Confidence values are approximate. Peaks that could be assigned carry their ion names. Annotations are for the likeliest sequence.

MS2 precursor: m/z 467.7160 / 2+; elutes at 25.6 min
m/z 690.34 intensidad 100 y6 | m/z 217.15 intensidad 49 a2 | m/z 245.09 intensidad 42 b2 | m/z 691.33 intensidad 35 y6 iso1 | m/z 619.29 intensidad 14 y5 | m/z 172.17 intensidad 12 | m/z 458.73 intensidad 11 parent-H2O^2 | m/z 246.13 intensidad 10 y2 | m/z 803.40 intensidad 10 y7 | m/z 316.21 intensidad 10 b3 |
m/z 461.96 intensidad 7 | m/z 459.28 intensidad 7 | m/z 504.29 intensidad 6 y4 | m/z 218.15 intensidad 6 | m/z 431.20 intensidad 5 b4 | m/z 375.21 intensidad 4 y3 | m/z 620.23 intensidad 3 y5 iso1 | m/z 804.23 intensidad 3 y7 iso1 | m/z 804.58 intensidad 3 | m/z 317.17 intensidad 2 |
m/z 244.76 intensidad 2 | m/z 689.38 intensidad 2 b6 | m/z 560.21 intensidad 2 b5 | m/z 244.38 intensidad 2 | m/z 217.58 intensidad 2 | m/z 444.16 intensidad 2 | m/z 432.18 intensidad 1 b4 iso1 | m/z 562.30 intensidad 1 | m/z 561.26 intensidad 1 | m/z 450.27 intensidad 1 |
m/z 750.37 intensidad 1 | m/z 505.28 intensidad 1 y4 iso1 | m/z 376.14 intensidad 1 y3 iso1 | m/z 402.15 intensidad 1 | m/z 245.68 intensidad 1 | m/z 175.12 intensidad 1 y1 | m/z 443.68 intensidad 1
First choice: MLADEEAR - secure, 99%
Formula: C37H63N11O15S | Monoisotopic mass: 933.4226 Da | Precursor mass error: -5.5 ppm | Source protein: Uncharacterized protein (AB1Y20_016997, A0AB34I833) | Protein's organism: Prymnesium parvum | Residues whose order the peaks leave open: none

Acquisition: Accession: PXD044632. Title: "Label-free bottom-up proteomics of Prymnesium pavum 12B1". Taxon: Prymnesium parvum. Sample conditions: strain: 12B1; material: lyophilized cell pellet; extract: tryptic peptides (urea/SDS lysate). Proteolytic enzyme: trypsin. The instrument in this experiment was Orbitrap Fusion; ions were fragmented by CID. Fragment m/z values are accurate only to about 0.5.